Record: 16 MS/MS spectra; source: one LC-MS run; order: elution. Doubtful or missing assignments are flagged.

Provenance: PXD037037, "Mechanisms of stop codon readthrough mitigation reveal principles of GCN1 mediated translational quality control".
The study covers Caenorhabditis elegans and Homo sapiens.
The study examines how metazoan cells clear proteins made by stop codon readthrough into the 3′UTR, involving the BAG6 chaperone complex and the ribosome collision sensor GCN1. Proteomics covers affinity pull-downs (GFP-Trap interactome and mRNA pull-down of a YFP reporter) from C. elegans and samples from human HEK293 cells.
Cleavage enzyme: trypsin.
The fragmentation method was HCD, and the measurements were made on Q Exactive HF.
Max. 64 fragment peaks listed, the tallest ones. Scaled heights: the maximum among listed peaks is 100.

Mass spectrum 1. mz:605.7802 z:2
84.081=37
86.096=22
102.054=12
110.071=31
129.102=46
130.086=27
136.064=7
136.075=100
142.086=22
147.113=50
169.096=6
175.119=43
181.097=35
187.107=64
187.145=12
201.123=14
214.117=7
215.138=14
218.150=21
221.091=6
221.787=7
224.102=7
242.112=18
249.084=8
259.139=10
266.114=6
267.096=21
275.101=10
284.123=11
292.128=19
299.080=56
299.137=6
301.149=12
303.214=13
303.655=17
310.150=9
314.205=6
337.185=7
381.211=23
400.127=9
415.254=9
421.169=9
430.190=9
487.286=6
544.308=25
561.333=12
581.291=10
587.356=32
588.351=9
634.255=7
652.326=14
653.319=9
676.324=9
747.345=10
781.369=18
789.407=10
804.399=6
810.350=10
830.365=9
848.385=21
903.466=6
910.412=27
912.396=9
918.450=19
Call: NK[Carboxymethyl]EEAAEYAK 75%
Observed mass: 1209.546 Da
Marked peaks:
147.113	y1+
218.150	y2+
381.211	y3+
581.291	y5+
652.326	y6+
781.369	y7+
910.412	y8+
301.149	b2+
430.190	b3+
129.102	y1-H2O+
130.086	y1-NH3+
201.123	y2-NH3+
284.123	b2-NH3+
84.081	K-NH3 immonium
102.054	E immonium
136.075	Y immonium

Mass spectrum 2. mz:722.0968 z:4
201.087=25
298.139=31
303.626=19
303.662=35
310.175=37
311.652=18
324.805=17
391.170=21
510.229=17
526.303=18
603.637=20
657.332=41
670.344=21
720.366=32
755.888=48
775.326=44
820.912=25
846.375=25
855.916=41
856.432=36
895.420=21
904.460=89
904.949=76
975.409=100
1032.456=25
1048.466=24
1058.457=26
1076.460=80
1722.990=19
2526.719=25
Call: SLC[Carbamidomethyl]REEAETPAEATGKPQRDEAGPQR picked at isotope +2 90%
Modifications: carbamidomethylation on C3
Calculated monoisotopic mass: 2882.3577 Da
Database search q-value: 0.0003
Source protein: Protein KRI1 homolog (KRI1, Q8N9T8)
Observed mass: 2884.358 Da (M+2 peak)
Marked peaks:
657.332	y6+
720.366	y13++
755.888	y14++
855.916	y16++
904.460	y17++
775.326	b6+
846.375	b7+
975.409	b8+
1076.460	b9+
1058.457	b9-H2O+
1048.466	a9+
201.087	EA internal
298.139	PAE internal

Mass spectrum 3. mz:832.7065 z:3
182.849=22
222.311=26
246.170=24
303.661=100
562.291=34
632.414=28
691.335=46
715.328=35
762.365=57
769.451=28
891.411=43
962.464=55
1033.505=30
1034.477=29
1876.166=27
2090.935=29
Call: ARSEAAEAGNGAETM[Oxidation]AAEAESAQTR picked at isotope +1 85% or ARSEAAEAGN[Deamidated]GAETM[Oxidation]AAEAESAQTR 5%
Modifications: oxidation on M15
Calculated monoisotopic mass: 2494.0990 Da
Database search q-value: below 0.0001
Source protein: A-kinase anchor protein 8 (AKAP8, O43823)
Observed mass: 2495.098 Da (M+1 peak)
Marked peaks for the leading candidate:
562.291	y5+
691.335	y6+
762.365	y7+
891.411	y8+
962.464	y9+
1033.505	y10+
715.328	b7+

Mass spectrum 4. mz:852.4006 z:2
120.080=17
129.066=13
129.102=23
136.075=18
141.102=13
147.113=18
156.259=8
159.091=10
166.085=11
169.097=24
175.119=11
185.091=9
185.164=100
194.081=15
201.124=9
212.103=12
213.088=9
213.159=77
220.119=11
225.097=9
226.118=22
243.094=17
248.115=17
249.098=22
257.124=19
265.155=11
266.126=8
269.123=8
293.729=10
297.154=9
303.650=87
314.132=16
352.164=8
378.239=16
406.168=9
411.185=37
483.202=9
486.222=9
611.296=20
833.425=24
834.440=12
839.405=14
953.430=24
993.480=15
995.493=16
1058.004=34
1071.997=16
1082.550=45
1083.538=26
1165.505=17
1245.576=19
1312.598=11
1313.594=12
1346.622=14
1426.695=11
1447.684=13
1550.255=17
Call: AGQTTYSGVIDC[Carbamidomethyl]FR[Deamidated]K 85%
Modifications: carbamidomethylation on C12 and citrullination on R14
Calculated monoisotopic mass: 1702.7985 Da
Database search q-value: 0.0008
Observed mass: 1702.787 Da
Marked peaks:
147.113	y1+
611.296	y4+
839.405	y6+
995.493	y8+
1245.576	y10+
1346.622	y11+
1447.684	y12+
129.066	b2+
257.124	b3+
129.102	y1-H2O+
120.080	F immonium
136.075	Y immonium

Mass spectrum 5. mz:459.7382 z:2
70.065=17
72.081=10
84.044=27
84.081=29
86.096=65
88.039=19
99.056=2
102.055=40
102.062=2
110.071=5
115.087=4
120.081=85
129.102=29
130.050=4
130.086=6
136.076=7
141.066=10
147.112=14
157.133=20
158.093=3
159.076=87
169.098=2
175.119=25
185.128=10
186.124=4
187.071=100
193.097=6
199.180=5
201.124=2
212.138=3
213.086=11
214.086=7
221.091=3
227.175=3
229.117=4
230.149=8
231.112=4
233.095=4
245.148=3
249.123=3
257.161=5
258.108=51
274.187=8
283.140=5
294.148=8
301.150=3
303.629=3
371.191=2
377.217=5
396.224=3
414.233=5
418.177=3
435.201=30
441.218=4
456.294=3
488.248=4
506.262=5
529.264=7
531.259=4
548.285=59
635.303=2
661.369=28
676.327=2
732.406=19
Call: QELLQC[Carbamidomethyl]K 25%
Observed mass: 917.462 Da
Marked peaks:
147.112	y1+
435.201	y3+
548.285	y4+
661.369	y5+
258.108	b2+
371.191	b3+
129.102	y1-H2O+
130.086	y1-NH3+
418.177	y3-NH3+
531.259	y4-NH3+
84.044	E-H2O immonium
84.081	K-NH3 immonium
86.096	L/I immonium
102.055	E immonium

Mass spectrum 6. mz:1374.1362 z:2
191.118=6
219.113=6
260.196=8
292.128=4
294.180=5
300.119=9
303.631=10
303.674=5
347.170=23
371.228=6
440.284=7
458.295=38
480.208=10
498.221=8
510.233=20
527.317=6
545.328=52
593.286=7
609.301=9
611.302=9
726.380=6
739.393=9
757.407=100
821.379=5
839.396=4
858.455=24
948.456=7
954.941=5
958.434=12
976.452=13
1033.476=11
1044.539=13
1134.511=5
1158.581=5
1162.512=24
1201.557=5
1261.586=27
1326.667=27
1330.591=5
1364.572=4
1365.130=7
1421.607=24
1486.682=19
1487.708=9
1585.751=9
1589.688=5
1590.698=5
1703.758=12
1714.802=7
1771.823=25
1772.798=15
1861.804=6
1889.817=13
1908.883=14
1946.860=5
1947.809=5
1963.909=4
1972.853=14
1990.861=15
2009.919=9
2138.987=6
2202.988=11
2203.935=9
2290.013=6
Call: AFQYVETHGEVC[Carbamidomethyl]PANWTPDSPTIK 99%
Modifications: carbamidomethylation on C12
Calculated monoisotopic mass: 2746.2697 Da
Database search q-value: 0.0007
Source protein: Thioredoxin-dependent peroxide reductase, mitochondrial (PRDX3, P30048)
Observed mass: 2746.258 Da
Marked peaks:
260.196	y2+
458.295	y4+
545.328	y5+
757.407	y7+
858.455	y8+
1044.539	y9+
1158.581	y10+
1326.667	y12+
1486.682	y13+
1585.751	y14+
1714.802	y15+
1771.823	y16+
1908.883	y17+
954.941	y17++
2009.919	y18+
2138.987	y19+
219.113	b2+
347.170	b3+
510.233	b4+
609.301	b5+
839.396	b7+
976.452	b8+
1033.476	b9+
1162.512	b10+
1261.586	b11+
1421.607	b12+
1589.688	b14+
1703.758	b15+
1889.817	b16+
1990.861	b17+
2202.988	b19+
2290.013	b20+
440.284	y4-H2O+
527.317	y5-H2O+
739.393	y7-H2O+
821.379	b7-H2O+
958.434	b8-H2O+
1972.853	b17-H2O+
191.118	a2+
948.456	a8+
1134.511	a10+
1365.130	parent-H2O++
292.128	QY internal
300.119	PDS internal
498.221	PDSPT internal
611.302	PDSPTI internal
1590.698	b14+ M+1

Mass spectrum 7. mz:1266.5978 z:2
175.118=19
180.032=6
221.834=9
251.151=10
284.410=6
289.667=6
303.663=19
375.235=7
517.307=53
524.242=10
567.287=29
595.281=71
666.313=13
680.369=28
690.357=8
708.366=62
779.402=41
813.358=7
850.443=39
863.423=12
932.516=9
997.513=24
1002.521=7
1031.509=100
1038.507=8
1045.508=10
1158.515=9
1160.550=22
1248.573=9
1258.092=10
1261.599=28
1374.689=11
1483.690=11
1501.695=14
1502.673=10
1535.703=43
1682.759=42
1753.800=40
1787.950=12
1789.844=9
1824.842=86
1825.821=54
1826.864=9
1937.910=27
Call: no reliable match
Observed mass: 2531.181 Da

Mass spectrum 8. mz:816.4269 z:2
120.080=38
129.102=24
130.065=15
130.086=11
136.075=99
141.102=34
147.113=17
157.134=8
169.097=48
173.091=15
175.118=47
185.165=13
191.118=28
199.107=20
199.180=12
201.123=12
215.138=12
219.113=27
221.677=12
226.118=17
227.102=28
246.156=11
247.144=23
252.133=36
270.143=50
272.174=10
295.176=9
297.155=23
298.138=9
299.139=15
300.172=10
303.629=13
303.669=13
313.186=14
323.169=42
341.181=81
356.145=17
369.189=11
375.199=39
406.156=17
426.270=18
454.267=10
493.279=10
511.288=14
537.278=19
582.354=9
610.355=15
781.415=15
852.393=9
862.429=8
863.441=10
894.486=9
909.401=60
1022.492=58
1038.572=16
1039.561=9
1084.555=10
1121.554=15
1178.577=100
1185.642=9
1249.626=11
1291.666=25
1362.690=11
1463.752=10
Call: PATAIGVIGNFTDAER 90%
Modifications: none
Calculated monoisotopic mass: 1630.8315 Da
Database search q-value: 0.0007
Source protein: Kinesin-1 heavy chain (KIF5B, P33176)
Observed mass: 1630.839 Da
Marked peaks:
175.118	y1+
375.199	y3+
852.393	y7+
909.401	y8+
1022.492	y9+
1121.554	y10+
1178.577	y11+
1291.666	y12+
1362.690	y13+
1463.752	y14+
169.097	b2+
270.143	b3+
341.181	b4+
454.267	b5+
511.288	b6+
610.355	b7+
252.133	b3-H2O+
323.169	b4-H2O+
493.279	b6-H2O+
141.102	a2+
313.186	a4+
426.270	a5+
173.091	AT internal
120.080	F immonium

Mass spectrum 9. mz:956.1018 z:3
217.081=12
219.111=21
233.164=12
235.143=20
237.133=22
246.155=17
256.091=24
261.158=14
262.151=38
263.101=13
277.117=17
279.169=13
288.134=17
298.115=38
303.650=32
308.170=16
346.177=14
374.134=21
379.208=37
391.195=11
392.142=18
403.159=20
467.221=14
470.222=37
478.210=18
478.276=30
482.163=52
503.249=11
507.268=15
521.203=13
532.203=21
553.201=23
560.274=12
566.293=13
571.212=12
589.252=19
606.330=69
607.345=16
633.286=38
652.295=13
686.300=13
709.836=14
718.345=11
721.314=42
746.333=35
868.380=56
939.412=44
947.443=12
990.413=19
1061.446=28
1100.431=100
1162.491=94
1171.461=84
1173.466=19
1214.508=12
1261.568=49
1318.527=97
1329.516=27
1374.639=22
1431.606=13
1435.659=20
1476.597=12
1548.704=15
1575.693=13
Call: unidentified
Observed mass: 2865.284 Da

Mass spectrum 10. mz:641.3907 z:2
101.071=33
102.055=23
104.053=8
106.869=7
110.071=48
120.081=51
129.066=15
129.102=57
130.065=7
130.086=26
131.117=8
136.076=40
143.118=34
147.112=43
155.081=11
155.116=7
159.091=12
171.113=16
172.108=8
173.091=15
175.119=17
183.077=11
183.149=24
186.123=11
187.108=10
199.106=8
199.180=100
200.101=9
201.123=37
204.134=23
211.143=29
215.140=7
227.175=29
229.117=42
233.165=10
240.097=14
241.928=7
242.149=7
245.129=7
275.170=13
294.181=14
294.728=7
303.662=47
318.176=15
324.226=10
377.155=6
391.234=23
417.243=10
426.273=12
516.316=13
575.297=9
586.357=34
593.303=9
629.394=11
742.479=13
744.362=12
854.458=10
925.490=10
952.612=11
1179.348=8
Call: VETPLLLVVNGK 99%
Modifications: none
Calculated monoisotopic mass: 1280.7704 Da
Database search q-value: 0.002
Source protein: Tetratricopeptide repeat protein 5 (TTC5, Q8N0Z6)
Observed mass: 1280.767 Da
Marked peaks:
147.112	y1+
204.134	y2+
318.176	y3+
417.243	y4+
516.316	y5+
629.394	y6+
742.479	y7+
952.612	y9+
229.117	b2+
129.102	y1-H2O+
130.086	y1-NH3+
186.123	y2-H2O+
187.108	y2-NH3+
201.123	a2+
324.226	PLL internal
102.055	E immonium

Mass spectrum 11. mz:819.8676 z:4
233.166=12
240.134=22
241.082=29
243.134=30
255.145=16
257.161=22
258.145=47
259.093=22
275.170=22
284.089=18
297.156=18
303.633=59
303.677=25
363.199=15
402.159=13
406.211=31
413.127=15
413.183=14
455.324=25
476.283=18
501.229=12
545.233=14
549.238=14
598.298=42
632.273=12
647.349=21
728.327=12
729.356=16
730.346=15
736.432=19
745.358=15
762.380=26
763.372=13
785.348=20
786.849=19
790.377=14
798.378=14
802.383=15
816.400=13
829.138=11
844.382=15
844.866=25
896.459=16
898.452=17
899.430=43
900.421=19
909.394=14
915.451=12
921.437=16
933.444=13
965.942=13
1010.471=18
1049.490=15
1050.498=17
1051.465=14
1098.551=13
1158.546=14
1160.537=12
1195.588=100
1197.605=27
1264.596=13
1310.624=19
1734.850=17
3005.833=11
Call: VTGNEMLGLEEGDLEDDFDPAQHDQLMQK picked at isotope +2 99%
Modifications: none
Calculated monoisotopic mass: 3273.4442 Da
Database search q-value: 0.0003
Source protein: Protein KRI1 homolog (KRI1, Q8N9T8)
Observed mass: 3275.441 Da (M+2 peak)
Marked peaks:
275.170	y2+
406.211	y3+
647.349	y5+
762.380	y6+
899.430	y7+
1098.551	y9+
1195.588	y10+
598.298	y10++
1310.624	y11+
729.356	y12++
786.849	y13++
844.382	y14++
1051.465	y18++
258.145	b3+
501.229	b5+
632.273	b6+
745.358	b7+
802.383	b8+
915.451	b9+
257.161	y2-H2O+
1010.471	y8-NH3+
240.134	b3-H2O+
728.327	b7-NH3+
785.348	b8-NH3+
898.452	b9-NH3+
241.082	EE-H2O internal
243.134	LE internal
259.093	EE internal
297.156	PAQ internal
402.159	TGNE internal
549.238	PAQHD internal

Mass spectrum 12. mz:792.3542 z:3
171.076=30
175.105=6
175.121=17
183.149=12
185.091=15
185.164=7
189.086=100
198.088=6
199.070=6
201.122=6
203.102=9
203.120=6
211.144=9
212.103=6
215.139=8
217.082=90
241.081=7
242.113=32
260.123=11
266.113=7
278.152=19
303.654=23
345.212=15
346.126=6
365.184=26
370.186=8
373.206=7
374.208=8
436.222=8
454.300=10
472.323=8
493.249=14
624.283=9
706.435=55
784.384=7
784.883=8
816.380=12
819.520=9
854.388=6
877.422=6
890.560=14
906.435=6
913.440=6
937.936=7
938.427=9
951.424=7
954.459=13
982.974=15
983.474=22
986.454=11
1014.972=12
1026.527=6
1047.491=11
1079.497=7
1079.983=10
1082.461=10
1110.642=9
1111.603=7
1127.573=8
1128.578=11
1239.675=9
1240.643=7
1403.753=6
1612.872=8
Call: SEEGPGWTILRDDFM[Oxidation]MGASMK picked at isotope +1 95%
Modifications: oxidation on M15
Calculated monoisotopic mass: 2373.0439 Da
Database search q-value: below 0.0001
Source protein: RRP15-like protein (RRP15, Q9Y3B9)
Observed mass: 2374.041 Da (M+1 peak)
Marked peaks:
278.152	y2+
365.184	y3+
436.222	y4+
493.249	y5+
624.283	y6+
816.380	y14++
937.936	y16++
986.454	y17++
1014.972	y18++
1079.497	y19++
217.082	b2+
346.126	b3+
854.388	y8-CH4SO+
784.384	y14-CH4SO++
954.459	y17-CH4SO++
982.974	y18-CH4SO++
1047.491	y19-CH4SO++
199.070	b2-H2O+
189.086	a2+
212.103	GPG internal
784.883	y14-CH4SO++ M+1
983.474	y18-CH4SO++ M+1

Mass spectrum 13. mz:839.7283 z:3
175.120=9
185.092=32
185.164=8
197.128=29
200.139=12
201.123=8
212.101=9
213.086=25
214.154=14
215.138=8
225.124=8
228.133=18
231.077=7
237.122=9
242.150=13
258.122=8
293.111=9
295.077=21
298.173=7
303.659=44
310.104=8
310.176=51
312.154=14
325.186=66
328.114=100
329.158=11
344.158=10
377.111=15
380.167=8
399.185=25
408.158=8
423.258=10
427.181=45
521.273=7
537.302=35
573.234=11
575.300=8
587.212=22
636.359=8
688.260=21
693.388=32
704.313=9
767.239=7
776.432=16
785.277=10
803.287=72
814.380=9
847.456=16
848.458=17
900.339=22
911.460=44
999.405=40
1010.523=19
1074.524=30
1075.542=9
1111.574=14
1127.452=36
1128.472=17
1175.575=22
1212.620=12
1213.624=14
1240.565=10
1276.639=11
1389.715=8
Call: DPDVC[Carbamidomethyl]TDPVQLTTYAM[Oxidation]GVNIYK picked at isotope +1 98%
Modifications: carbamidomethylation on C5 and oxidation on M16
Calculated monoisotopic mass: 2515.1611 Da
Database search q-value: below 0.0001
Source protein: Large ribosomal subunit protein mL54 (MRPL54, Q6P161)
Observed mass: 2516.163 Da (M+1 peak)
Marked peaks:
310.176	y2+
423.258	y3+
537.302	y4+
693.388	y6+
911.460	y8+
1074.524	y9+
1175.575	y10+
1389.715	y12+
213.086	b2+
328.114	b3+
427.181	b4+
587.212	b5+
688.260	b6+
803.287	b7+
900.339	b8+
999.405	b9+
1127.452	b10+
776.432	y7-CH4SO+
1010.523	y9-CH4SO+
1111.574	y10-CH4SO+
1212.620	y11-CH4SO+
310.104	b3-H2O+
785.277	b7-H2O+
185.092	a2+
399.185	a4+
197.128	PV internal
200.139	VQ-CO internal
214.154	QL-CO internal
215.138	LT internal
228.133	VQ internal
242.150	QL internal
312.154	PDV internal
325.186	PVQ internal
377.111	C[Carbamidomethyl]TD internal
573.234	PDVC[Carbamidomethyl]T internal
1213.624	y11-CH4SO+ M+1

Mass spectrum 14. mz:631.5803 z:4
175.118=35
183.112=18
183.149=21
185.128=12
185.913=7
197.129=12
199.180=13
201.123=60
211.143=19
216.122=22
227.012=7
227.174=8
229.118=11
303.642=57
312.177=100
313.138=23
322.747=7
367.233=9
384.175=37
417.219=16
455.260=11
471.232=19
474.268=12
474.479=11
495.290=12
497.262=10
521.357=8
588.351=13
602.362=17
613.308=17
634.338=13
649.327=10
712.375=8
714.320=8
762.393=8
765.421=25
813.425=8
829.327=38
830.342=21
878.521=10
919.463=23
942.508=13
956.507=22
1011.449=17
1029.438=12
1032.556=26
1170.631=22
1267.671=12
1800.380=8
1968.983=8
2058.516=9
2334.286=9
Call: AQRN[Deamidated]NEDISIIPPLFTVSVDHR picked at isotope +1 70% or AQ[Deamidated]RNNEDISIIPPLFTVSVDHR picked at isotope +1 10% or AQRNN[Deamidated]EDISIIPPLFTVSVDHR picked at isotope +1 10%
Source protein: Translocon-associated protein subunit delta (SSR4, P51571)
Observed mass: 2522.292 Da (M+1 peak)
Marked peaks for the leading candidate:
175.118	y1+
312.177	y2+
613.308	y5+
712.375	y6+
813.425	y7+
1170.631	y10+
1267.671	y11+
634.338	y11++
471.232	b4+
714.320	b6+
829.327	b7+
1011.449	b9-H2O+

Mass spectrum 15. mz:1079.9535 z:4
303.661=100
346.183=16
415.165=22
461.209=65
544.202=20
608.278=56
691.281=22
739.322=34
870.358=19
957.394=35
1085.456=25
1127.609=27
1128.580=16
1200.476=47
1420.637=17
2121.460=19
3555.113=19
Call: EGVM[Oxidation]EFLLANHPLDC[Carbamidomethyl]PIC[Carbamidomethyl]DQGGEC[Carbamidomethyl]DLQDQSMMFGNDR picked at isotope +2 55%
Observed mass: 4315.785 Da (M+2 peak)
Marked peaks:
461.209	y4+
608.278	y5+
739.322	y6+
870.358	y7+
957.394	y8+
1085.456	y9+
1200.476	y10+
415.165	b4-H2O+
544.202	b5-H2O+
691.281	b6-H2O+

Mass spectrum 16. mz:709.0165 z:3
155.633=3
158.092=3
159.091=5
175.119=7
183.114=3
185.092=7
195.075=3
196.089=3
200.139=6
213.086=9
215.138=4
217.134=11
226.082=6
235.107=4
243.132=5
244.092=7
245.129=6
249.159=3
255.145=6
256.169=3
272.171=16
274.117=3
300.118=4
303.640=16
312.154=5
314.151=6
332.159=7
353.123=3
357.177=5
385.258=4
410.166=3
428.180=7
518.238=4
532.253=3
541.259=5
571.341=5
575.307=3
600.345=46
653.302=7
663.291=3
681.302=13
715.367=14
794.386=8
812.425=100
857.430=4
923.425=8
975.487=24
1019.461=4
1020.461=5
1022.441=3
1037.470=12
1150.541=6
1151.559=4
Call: PFSWYLENIYPDSQIPR 99%
Modifications: none
Calculated monoisotopic mass: 2124.0316 Da
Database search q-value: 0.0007
Observed mass: 2124.028 Da
Marked peaks:
175.119	y1+
272.171	y2+
385.258	y3+
600.345	y5+
715.367	y6+
812.425	y7+
975.487	y8+
245.129	b2+
332.159	b3+
518.238	b4+
681.302	b5+
794.386	b6+
923.425	b7+
1037.470	b8+
158.092	y1-NH3+
255.145	y2-NH3+
314.151	b3-H2O+
663.291	b5-H2O+
1019.461	b8-H2O+
217.134	a2+
185.092	PD-CO internal
213.086	PD internal
215.138	LE-CO internal
226.082	EN-H2O internal
235.107	FS internal
243.132	LE internal
244.092	EN internal
274.117	SW internal
300.118	PDS internal
357.177	LEN internal
428.180	PDSQ internal
541.259	PDSQI internal
159.091	W immonium
1020.461	b8-H2O+ M+1